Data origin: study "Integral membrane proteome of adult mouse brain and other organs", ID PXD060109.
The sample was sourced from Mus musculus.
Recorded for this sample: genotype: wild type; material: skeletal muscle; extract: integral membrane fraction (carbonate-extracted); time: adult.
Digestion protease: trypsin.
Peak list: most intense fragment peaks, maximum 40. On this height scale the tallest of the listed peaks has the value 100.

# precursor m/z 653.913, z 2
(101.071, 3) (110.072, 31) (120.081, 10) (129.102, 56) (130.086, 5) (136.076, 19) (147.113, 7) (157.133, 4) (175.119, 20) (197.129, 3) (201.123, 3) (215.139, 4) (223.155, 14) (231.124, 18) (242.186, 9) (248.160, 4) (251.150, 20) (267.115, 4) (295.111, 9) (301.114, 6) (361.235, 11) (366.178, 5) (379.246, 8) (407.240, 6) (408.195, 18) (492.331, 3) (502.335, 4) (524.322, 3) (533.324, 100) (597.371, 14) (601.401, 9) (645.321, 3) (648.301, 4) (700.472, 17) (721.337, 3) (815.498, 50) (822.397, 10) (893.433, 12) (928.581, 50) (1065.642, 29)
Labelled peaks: y1+ +R (175.119), y4+ +TLL (502.335), y5+ +V (601.401), y6+ +V (700.472), y7+ +D (815.498), y8+ +L (928.581), y9+ +H (1065.642), y9++ (533.324), y10++ +K (597.371), b2+ +IK (242.186), b3+ +H (379.246), b4+ +L (492.331), y9-H2O++ (524.322), b3-H2O+ (361.235), internal TL-H2O (197.129), internal VT (201.123), internal TL (215.139), internal HL-CO (223.155), internal HL (251.150), internal HLD (366.178), imm. H (110.072)
Suggested sequence: IKHLDVVTLLR
Estimated confidence: confident
Close rivals: none close
Theoretical neutral mass: 1305.8133 Da | Share of listed intensity explained: 67% | Bonds covered: 8 of 10 | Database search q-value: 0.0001 | Stretches of unproven order: T8-L10